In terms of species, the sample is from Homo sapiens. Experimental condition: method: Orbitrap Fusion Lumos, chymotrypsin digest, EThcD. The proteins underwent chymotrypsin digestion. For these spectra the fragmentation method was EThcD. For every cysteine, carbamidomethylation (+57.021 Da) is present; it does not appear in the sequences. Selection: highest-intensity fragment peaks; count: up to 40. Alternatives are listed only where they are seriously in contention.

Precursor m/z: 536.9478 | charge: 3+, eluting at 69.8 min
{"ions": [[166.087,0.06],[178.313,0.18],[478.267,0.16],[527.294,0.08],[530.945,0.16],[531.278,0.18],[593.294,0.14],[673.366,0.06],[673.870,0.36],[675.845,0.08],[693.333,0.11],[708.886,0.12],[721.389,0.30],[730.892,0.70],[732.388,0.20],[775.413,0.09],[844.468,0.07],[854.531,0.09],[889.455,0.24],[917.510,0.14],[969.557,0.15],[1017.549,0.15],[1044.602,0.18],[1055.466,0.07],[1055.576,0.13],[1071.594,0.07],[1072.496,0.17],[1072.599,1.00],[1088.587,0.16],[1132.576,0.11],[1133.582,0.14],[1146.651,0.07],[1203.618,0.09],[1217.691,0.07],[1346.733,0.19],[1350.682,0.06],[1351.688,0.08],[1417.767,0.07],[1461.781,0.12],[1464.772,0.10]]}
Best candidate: ELFADKVPKTAENF
Chance of being right: 99%
Chemical formula: C74H113N17O23; Theoretical neutral mass: 1607.8195 Da; Explained intensity: 63%; Bond coverage: 11 of 13; Protein: Peptidyl-prolyl cis-trans isomerase A (PPIA, P62937); Species: Homo sapiens; Residues the ladder does not order: V7-P8, K9-T10
Ions assigned:
| m/z | ion |
|---|---|
| 166.087 | y1 |
| 478.267 | c4 |
| 530.945 | prec-18(3+) |
| 531.278 | prec-18(3+) iso1 |
| 593.294 | c5 |
| 673.870 | c12(2+) |
| 675.845 | z12(2+) |
| 693.333 | z6 |
| 721.389 | c6 |
| 730.892 | c13(2+) |
| 732.388 | z13(2+) |
| 889.455 | z8 |
| 917.510 | c8 |
| 1017.549 | z9 |
| 1044.602 | c9-1 |
| 1132.576 | z10 |
| 1133.582 | z10+1 |
| 1146.651 | c10 |
| 1203.618 | z11 |
| 1217.691 | c11 |
| 1346.733 | c12 |
| 1350.682 | z12 |
| 1351.688 | z12+1 |
| 1461.781 | y13-18 |
| 1464.772 | z13+1 |